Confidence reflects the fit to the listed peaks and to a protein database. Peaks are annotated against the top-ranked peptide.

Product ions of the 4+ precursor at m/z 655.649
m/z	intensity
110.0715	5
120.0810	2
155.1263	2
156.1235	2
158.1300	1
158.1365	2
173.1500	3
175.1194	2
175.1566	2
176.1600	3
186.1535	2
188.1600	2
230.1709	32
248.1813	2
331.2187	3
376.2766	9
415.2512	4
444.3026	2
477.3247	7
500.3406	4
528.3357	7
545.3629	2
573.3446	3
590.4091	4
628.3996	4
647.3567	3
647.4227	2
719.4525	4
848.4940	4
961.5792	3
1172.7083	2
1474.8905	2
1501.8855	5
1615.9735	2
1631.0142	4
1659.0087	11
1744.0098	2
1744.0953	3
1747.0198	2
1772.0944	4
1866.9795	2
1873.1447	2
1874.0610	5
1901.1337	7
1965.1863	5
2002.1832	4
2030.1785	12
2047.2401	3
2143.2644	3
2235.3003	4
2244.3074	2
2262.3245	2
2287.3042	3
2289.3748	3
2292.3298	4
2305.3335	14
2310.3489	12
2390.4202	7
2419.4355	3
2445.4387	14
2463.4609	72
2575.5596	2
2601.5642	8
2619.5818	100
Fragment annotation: y1 +K(+229.16) 376.2766; y2 +T 477.3247; y3 +L 590.4091; y4 +E 719.4525; y5 +E 848.4940; y6 +I 961.5792; y11 2047.2401; y13 +LE 2289.3748; b1 +(+229.16)-T 331.2187; b2 +L 444.3026; b3 +E 573.3446; b6 +QK(+229.16)N 1172.7083; b8 +K(+229.16)E 1659.0087; b9 +I 1772.0944; b10 +E 1901.1337; b11 +E 2030.1785; b12 +L 2143.2644; b13 +T 2244.3074; a8 1631.0142; a9 1744.0953; a10 1873.1447; a11 2002.1832; p 2619.5818; intact tag 230.1709
First choice: (+229.16)-TLEQK(+229.16)NK(+229.16)EIEELTK(+229.16)
P(correct): 99%
PTMs: a TMT 6/10/11-plex tag on the N-terminus, a TMT 6/10/11-plex tag on K5, a TMT 6/10/11-plex tag on K7 and a TMT 6/10/11-plex tag on K14
Cleavages seen: 10 of 13
Observed mass: 2618.567 Da

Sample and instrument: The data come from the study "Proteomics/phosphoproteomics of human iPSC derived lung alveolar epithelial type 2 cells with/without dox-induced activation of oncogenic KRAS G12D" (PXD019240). The sample was sourced from Homo sapiens. Recorded for this sample: strain: iPSC line with NKX2-1 GFP and SFTPC tdTomato reporters; material: iPSC-derived alveolar epithelial type 2 cells; genotype: doxycycline-inducible KRAS G12D in AAVS1; extract: whole proteome; tmt mix: doxycycline vs vehicle. Digestion enzyme: trypsin. Spectra from Q Exactive HF-X. Charge deconvolution was applied to those fragments whose charge was readable.